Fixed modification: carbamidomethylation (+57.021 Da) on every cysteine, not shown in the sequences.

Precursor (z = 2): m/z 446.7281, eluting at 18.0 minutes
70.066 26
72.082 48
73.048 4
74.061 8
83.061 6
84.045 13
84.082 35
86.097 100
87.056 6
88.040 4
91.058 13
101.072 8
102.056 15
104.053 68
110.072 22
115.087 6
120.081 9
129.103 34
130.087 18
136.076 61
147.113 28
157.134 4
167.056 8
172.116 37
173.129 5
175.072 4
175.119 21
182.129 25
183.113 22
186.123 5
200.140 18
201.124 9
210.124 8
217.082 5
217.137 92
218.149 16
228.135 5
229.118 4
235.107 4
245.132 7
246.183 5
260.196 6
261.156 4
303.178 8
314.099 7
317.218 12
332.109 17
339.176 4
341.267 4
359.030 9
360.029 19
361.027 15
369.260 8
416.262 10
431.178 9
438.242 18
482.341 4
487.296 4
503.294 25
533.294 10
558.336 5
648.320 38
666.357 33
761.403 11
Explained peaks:
- imm. V, 72.08
- imm. T, 74.06
- imm. K-NH3, 84.08
- imm. L/I, 86.10
- imm. D, 88.04
- imm. M, 104.05
- y1-H2O, 129.10
- y1-NH3, 130.09
- y1, 147.11
- y2-H2O, 200.14
- y2-NH3, 201.12
- internal-DT, 217.08
- a2, 217.14
- y2, 218.15
- internal-ID, 229.12
- b2, 245.13
- internal-DTD-H2O, 314.10
- y3, 317.22
- internal-DTD, 332.11
- internal-DTDV, 431.18
- y5, 533.29
- y6, 648.32
- y7, 761.40
Best match: MIDTDVAK (0.99)
Formula: C37H65N9O14S; Monoisotopic mass: 891.4372 Da; Error: +5.0 ppm; Share of listed intensity explained: 53%; Cleavages seen: 6 of 7; Residues whose order the peaks leave open: T4-D5

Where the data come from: Enzyme: trypsin. Fragmentation method: HCD.